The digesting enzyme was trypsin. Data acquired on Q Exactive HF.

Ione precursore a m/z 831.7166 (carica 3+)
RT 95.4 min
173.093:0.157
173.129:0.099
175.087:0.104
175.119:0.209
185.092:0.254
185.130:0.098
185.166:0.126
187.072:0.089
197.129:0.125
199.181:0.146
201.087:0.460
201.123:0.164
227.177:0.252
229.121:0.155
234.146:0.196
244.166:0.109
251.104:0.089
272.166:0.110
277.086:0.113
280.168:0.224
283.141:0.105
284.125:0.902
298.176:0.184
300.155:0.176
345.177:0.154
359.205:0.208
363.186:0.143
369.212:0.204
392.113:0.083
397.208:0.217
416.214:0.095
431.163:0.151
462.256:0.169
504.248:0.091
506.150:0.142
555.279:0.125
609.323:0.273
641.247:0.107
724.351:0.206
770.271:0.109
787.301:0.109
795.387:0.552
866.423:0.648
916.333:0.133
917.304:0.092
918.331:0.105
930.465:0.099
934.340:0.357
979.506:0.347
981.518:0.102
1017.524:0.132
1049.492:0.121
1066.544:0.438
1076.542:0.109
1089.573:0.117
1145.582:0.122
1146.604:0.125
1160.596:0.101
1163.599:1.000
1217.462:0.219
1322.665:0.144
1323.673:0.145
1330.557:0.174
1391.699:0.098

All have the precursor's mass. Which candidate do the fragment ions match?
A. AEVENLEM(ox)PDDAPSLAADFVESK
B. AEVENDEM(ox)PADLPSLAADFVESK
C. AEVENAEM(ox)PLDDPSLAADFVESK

Choice B (AEVENDEM(ox)PADLPSLAADFVESK).

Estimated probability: 99%
Assigned peaks:
ion	m/z
y11	1163.599
PAD internal	284.125
y8	866.423
y7	795.387
b2	201.087
y10	1066.544
b8	934.340
y9	979.506
y5	609.323
PS internal	185.092
LPS-H2O internal	280.168
b11	1217.462
PADL internal	397.208
y6	724.351
PSLA internal	369.212
y2	234.146
LPS internal	298.176
b3	300.155
b12	1330.557
y4	462.256
SL internal	201.123
a2	173.093
y3-H2O	345.177
y3	363.186
b8-H2O	916.333
PSLAAD internal	555.279
y11-H2O	1145.582
EM(ox) internal	277.086
b7-NH3	770.271
b7	787.301
b6-NH3	641.247
SL-CO internal	173.129
y13	1391.699
LA internal	185.130
b8-NH3	917.304
AD internal	187.072
DEM(ox) internal	392.113